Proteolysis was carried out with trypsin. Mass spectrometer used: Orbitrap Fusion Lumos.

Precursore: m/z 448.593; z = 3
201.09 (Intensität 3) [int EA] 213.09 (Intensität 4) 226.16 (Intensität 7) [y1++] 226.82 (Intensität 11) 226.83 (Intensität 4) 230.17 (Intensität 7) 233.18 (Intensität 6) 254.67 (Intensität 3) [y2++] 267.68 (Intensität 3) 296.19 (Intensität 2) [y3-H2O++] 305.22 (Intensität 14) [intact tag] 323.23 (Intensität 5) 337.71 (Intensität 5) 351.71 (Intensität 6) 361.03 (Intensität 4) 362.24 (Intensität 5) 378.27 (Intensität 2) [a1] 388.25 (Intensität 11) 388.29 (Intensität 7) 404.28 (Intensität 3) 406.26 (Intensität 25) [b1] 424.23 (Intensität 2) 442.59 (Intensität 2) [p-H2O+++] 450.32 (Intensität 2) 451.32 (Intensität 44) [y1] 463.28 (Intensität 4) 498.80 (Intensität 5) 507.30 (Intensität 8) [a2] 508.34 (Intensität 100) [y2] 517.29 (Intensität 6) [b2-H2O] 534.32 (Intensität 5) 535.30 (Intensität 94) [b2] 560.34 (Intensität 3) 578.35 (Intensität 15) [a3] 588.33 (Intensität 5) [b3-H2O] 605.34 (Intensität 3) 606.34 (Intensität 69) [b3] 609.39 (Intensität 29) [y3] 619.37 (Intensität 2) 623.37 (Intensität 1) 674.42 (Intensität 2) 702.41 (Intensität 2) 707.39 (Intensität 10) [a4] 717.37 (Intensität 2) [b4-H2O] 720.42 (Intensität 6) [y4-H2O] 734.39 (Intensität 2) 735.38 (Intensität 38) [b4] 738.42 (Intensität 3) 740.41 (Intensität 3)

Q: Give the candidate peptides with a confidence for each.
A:
1. (tmtpro)-TEAETGK(tmtpro) (95%)

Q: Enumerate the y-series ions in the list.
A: y1, y2 and y3.

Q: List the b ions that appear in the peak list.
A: b1, b2, b3 and b4.

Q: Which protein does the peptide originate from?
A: DNA gyrase subunit B (gyrB, Q6MRR8), residues 655 to 661.

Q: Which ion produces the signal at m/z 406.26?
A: mz=406.26; ion=b1; description=the first residue (T), charge 1+